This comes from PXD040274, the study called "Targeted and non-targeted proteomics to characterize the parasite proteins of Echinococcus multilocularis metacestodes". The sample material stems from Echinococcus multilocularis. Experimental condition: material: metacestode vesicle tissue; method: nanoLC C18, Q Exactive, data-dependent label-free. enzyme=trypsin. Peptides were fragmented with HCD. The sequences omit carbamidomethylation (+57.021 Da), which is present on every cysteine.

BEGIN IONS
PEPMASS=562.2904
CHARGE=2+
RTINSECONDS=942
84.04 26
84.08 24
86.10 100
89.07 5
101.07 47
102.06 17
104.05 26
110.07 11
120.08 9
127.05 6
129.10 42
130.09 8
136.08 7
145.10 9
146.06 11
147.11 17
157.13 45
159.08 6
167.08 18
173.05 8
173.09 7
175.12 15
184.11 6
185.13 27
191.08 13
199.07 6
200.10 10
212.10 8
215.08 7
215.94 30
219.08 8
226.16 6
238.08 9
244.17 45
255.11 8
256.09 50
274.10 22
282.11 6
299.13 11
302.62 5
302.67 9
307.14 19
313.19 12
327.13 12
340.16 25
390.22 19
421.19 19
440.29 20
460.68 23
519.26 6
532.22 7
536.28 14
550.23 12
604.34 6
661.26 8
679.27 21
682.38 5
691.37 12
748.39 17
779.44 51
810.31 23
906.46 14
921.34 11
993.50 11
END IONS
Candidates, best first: {"GDTAPNQPVPK": "very strong"}
Theoretical neutral mass: 1122.5669 Da
Mass error: -0.6 ppm
Bonds covered: 7 of 10
Species: Echinococcus multilocularis
Ions assigned: 147.11 is y1+; 244.17 is y2+; 440.29 is y4+; 682.38 is y6+; 779.44 is y7+; 390.22 is y7++; 173.05 is b2+; 274.10 is b3+; 129.10 is y1-H2O+; 130.09 is y1-NH3+; 226.16 is y2-H2O+; 256.09 is b3-H2O+; 327.13 is b4-H2O+; 340.16 is int. PNQ; 536.28 is int. PNQPV; 84.04 is imm Q-NH3; 84.08 is imm K-NH3; 101.07 is imm Q
Looks chimeric with: LAQMEENCK/2 at m/z 561.75, with 185.13 is b2+; 307.14 is y2+; 313.19 is b3+; 421.19 is y3+; 550.23 is y4+; 679.27 is y5+; 810.31 is y6+